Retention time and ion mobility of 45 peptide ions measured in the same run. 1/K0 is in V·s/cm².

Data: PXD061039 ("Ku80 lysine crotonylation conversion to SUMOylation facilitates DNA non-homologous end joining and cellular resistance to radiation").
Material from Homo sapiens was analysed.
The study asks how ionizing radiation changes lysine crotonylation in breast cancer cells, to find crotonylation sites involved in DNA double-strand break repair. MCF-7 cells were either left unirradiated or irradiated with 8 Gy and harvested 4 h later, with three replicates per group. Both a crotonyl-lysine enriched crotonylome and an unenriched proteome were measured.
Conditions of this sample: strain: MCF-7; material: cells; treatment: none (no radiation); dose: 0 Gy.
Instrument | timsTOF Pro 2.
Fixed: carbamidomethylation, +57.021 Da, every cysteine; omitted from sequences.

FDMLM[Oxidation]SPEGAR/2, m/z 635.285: 44.9 min, 1/K0 0.944
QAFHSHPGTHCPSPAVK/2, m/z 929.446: 4.3 min, 1/K0 1.135
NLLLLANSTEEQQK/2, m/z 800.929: 39.5 min, 1/K0 1.073
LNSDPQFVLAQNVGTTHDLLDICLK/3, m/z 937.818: 75.1 min, 1/K0 1.038
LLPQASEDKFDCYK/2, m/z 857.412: 25.6 min, 1/K0 1.123
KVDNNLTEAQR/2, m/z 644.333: 4.0 min, 1/K0 0.942
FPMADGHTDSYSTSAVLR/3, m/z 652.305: 35.1 min, 1/K0 0.889
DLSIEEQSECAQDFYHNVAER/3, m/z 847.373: 51.4 min, 1/K0 1.016
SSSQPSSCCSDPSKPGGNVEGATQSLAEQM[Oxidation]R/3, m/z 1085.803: 19.7 min, 1/K0 1.060
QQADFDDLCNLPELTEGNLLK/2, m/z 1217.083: 77.4 min, 1/K0 1.313
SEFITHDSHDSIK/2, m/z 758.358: 7.6 min, 1/K0 1.038
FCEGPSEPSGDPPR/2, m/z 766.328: 12.6 min, 1/K0 0.987
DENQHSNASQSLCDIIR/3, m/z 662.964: 30.4 min, 1/K0 0.841
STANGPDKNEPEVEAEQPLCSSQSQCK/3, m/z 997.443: 17.5 min, 1/K0 1.016
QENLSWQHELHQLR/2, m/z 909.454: 26.4 min, 1/K0 1.116
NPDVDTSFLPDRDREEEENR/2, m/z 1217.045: 24.8 min, 1/K0 1.245
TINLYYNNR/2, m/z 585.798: 22.3 min, 1/K0 0.920
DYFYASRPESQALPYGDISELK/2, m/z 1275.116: 57.7 min, 1/K0 1.339
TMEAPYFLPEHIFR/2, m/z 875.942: 63.9 min, 1/K0 1.133
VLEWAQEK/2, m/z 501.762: 19.9 min, 1/K0 0.842
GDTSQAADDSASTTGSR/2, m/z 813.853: 2.9 min, 1/K0 1.007
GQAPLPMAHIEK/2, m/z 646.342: 18.7 min, 1/K0 1.000
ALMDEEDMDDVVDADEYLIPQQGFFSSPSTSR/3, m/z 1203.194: 82.5 min, 1/K0 1.107
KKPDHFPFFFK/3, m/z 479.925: 30.4 min, 1/K0 0.811
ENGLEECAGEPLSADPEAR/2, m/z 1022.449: 31.7 min, 1/K0 1.159
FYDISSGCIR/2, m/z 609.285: 31.1 min, 1/K0 0.929
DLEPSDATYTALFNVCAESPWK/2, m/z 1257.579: 79.9 min, 1/K0 1.300
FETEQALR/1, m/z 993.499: 12.3 min, 1/K0 1.142
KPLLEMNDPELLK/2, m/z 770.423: 42.7 min, 1/K0 1.084
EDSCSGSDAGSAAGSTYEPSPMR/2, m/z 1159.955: 19.5 min, 1/K0 1.192
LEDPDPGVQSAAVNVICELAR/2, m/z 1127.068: 77.2 min, 1/K0 1.268
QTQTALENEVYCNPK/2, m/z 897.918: 21.6 min, 1/K0 1.099
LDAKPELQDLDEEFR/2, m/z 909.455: 47.4 min, 1/K0 1.117
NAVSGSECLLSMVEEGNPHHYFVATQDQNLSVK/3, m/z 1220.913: 62.6 min, 1/K0 1.220
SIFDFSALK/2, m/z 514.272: 61.3 min, 1/K0 0.842
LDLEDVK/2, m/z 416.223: 22.4 min, 1/K0 0.778
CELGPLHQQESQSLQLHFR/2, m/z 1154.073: 36.4 min, 1/K0 1.255
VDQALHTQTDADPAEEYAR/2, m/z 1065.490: 19.9 min, 1/K0 1.221
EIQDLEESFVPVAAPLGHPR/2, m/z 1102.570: 61.2 min, 1/K0 1.254
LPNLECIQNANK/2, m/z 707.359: 31.2 min, 1/K0 0.992
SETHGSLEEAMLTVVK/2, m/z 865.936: 46.5 min, 1/K0 1.113
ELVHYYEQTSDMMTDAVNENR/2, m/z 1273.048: 46.2 min, 1/K0 1.308
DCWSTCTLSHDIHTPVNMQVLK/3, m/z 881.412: 53.7 min, 1/K0 1.056
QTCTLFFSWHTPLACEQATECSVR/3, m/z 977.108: 63.1 min, 1/K0 1.031
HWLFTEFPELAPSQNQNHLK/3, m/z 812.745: 58.3 min, 1/K0 0.965